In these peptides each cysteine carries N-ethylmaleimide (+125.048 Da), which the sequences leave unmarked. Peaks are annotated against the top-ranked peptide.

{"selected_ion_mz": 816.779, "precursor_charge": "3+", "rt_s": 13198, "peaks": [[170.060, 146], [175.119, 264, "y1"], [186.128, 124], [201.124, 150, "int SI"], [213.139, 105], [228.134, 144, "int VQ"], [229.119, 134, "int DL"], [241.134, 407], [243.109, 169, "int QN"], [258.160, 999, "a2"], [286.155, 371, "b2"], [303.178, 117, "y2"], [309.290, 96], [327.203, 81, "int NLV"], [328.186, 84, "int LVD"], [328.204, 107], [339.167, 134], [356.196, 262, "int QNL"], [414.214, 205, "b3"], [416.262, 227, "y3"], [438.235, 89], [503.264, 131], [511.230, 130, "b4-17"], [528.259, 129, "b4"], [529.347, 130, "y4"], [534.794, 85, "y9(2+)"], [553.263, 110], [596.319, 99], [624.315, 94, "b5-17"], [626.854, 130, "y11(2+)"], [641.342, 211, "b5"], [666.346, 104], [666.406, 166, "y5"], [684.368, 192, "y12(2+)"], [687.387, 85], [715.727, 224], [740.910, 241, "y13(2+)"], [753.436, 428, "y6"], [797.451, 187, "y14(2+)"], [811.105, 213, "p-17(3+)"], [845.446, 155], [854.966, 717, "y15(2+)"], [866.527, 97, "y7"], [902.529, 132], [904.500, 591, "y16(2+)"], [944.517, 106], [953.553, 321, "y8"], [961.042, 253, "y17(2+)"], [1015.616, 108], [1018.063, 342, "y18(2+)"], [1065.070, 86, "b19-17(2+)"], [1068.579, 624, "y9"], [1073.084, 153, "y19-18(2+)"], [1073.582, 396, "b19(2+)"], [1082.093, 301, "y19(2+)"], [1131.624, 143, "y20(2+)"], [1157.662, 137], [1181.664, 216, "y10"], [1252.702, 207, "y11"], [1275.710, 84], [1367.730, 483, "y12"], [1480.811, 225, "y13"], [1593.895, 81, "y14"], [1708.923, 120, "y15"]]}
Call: WVQNLVDLIDAIDSISHILQR
Estimated probability: 0.99
Other possibilities: -
PTMs: none | Molecular formula: C110H178N30O33 | Cleavages seen: 20 of 20 | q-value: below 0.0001 | Protein match: HECT-type E3 ubiquitin transferase (HUWE1, X2JF73) | Protein positions: 1725-1745 | Species: Drosophila melanogaster | Observed mass: 2447.315 Da | Order not fixed by the main ion series: none

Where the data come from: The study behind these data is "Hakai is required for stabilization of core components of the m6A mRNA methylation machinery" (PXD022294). Source organism: Drosophila melanogaster. Sample details: strain: S2R+; material: cells; genotype: control knockdown (lacZ dsRNA). The protein sample was treated with trypsin for digestion. These are HCD spectra acquired on Q Exactive Plus.